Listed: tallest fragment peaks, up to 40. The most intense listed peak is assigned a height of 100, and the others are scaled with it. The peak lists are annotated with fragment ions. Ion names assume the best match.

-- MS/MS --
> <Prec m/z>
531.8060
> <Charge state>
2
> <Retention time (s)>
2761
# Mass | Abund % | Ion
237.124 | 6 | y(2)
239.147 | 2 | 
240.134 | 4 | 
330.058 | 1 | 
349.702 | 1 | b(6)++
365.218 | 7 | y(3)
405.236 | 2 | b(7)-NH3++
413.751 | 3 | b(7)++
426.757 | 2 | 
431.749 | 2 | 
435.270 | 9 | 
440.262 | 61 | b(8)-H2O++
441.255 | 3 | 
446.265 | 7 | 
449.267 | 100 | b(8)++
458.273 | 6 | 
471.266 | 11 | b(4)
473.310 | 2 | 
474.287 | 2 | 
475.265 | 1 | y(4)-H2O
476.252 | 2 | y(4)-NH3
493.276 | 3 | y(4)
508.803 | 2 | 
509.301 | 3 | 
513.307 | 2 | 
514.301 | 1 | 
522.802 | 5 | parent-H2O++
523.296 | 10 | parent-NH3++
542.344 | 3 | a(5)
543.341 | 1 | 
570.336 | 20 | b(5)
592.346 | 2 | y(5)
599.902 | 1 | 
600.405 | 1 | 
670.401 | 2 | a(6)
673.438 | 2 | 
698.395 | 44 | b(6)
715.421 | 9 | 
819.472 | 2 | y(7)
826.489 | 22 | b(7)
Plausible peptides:
1. SRVQVQKAF, probability 99%
Modified residues: none
Elemental formula: C47H79N15O13
Monoisotopic mass: 1061.5982 Da
Precursor error: -0.7 ppm
Backbone bonds with an ion: 6 of 8
Protein's organism: Homo sapiens
Order not shown by the fragments: S1-R2, V3-Q4

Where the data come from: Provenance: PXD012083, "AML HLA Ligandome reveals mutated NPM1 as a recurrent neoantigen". Taxonomy: Homo sapiens. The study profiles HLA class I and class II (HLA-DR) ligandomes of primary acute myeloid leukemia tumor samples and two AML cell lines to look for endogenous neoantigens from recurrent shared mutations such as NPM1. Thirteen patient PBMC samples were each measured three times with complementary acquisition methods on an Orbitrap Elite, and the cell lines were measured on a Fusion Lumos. Recorded for this sample: material: peripheral blood mononuclear cells; clinical group: acute myeloid leukemia; extract: HLA-bound peptides (immunoprecipitation). Protease: none. Fragmented using CID.